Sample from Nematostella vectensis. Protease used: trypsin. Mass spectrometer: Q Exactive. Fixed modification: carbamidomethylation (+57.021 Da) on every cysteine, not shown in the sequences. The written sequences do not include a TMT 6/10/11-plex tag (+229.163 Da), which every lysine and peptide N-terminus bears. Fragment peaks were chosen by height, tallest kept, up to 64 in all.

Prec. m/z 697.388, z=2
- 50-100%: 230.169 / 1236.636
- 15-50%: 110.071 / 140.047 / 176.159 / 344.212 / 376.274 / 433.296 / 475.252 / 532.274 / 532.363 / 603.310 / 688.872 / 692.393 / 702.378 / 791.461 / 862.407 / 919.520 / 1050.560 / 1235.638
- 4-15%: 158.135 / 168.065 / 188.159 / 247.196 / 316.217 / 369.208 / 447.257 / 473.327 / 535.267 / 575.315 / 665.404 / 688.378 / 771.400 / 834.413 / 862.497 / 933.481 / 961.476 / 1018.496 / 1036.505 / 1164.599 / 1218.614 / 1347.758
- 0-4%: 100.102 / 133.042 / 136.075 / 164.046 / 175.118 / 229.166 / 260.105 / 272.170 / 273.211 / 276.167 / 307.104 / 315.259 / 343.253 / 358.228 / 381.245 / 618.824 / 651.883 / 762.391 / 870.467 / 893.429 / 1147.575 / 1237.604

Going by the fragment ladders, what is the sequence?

Taking the precursor at m/z 697.388 with its charge of 2+, we get a neutral mass of 1392.761 Da.

Stepping through the y ions from the C-terminus, beginning from water plus a proton (19.018):
y1 376.274: +357.256 = K(+229.16)
y2 433.296: +57.022 = G
y3 532.363: +99.067 = V
y4 692.393: +160.030 = C(+57.02)
y5 791.461: +99.068 = V
y6 862.497: +71.036 = A
y7 919.520: +57.023 = G
y8 1050.560: +131.040 = M
Step from the last y ion to MH+: 343.21 = N with the terminal +229.16

b series, N-terminal residue first, counted from a proton (1.007):
b1 344.212: +343.205 = N with the terminal +229.16
b2 475.252: +131.040 = M
b3 532.274: +57.022 = G
b4 603.310: +71.036 = A
b5 702.378: +99.068 = V
b6 862.407: +160.029 = C(+57.02)
b7 961.476: +99.069 = V
b8 1018.496: +57.020 = G
(MH+ - H2O) less the final b ion: 357.26 = K(+229.16)

The matched peptide is NMGAVCVGK, calculated mass 1392.762 Da.

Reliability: almost certain, 99%
Assignments:
376.27 → y1
433.30 → y2
532.36 → y3
692.39 → y4
791.46 → y5
862.50 → y6
919.52 → y7
1050.56 → y8
344.21 → b1
475.25 → b2
532.27 → b3
603.31 → b4
702.38 → b5
862.41 → b6
961.48 → b7
1018.50 → b8
316.22 → a1
447.26 → a2
575.32 → a4
834.41 → a6
933.48 → a7
688.38 → parent-H2O 2+
688.87 → parent-NH3 2+
260.11 → int(VC)
133.04 → C(cam) immonium
230.17 → cleaved tag